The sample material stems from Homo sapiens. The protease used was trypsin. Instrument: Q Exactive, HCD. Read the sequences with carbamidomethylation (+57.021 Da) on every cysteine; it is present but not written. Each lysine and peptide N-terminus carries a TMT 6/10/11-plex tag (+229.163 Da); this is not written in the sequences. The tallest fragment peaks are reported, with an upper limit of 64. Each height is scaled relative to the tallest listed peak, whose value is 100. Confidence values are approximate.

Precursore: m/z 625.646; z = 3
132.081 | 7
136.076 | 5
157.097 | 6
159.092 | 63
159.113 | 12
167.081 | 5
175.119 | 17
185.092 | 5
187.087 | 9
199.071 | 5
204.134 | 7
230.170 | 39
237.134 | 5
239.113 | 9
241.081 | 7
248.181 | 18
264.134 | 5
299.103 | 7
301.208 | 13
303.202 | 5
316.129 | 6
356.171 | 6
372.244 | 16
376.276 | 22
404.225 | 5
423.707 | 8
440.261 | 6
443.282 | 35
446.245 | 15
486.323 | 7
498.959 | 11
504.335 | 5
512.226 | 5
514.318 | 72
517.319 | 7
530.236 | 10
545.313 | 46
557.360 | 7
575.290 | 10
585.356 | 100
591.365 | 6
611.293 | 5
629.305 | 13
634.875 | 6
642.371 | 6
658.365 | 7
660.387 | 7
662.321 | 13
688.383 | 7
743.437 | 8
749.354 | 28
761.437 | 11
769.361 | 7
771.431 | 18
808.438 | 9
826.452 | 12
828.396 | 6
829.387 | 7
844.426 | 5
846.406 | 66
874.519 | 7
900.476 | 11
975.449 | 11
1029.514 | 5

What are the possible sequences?
1) AAAAAWEEPSSGNGTAR 99%

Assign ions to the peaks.
585.356 (b(5)+), 514.318 (b(4)+), 846.406 (y(9)+), 159.092 (imm(W)), 230.170 (intact tag), 443.282 (b(3)+), 749.354 (y(8)+), 771.431 (b(6)+), 175.119 (y(1)+), 372.244 (b(2)+), 662.321 (y(7)+), 301.208 (b(1)+), 900.476 (b(7)+), 975.449 (y(10)+), 575.290 (y(6)+), 743.437 (a(6)+), 423.707 (y(9)++), 557.360 (a(5)+), 486.323 (a(4)+), 829.387 (y(9)-NH3+), 157.097 (internal PS-CO), 316.129 (internal WE), 828.396 (y(9)-H2O+), 404.225 (y(4)+), 185.092 (internal PS), 1029.514 (b(8)+), 167.081 (internal PS-H2O)

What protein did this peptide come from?
Protein RCC2 (RCC2, Q9P258), residues 6 to 22.

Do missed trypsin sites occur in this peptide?
Count: 0.